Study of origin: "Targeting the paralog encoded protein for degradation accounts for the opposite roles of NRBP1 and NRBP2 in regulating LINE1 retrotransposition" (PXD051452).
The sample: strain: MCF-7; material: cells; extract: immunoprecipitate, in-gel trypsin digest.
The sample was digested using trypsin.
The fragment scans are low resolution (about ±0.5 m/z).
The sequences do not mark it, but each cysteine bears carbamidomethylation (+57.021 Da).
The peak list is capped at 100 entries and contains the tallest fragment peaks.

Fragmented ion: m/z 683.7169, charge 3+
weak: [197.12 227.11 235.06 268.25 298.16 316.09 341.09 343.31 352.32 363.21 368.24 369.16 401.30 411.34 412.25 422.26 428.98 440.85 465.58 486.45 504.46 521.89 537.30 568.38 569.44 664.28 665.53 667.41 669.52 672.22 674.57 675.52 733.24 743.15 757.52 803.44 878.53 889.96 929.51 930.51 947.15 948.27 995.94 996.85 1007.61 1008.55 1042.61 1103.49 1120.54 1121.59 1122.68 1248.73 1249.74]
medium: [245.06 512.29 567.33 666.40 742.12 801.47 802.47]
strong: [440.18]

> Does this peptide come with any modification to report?
No.

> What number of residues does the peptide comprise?
Peptide length = 18 residues.

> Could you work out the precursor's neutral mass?
Multiplying (m/z − 1.00728) by 3 gives a neutral mass of 2048.129 Da.

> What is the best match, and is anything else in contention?
RPISVNPNEIKPHPPTPR [99%]

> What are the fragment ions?
y5: 567.33
y7: 801.47
y8: 929.51
y9: 1042.61
y9^2: 521.89
y17^2: 947.15
b6: 667.41
b8: 878.53
b8^2: 440.18
b9: 1007.61
b9^2: 504.46
b10: 1120.54
b11: 1248.73
b13^2: 742.12
y5 iso1: 568.38
y7 iso1: 802.47
y8 iso1: 930.51
b9 iso1: 1008.55
b10 iso1: 1121.59
b11 iso1: 1249.74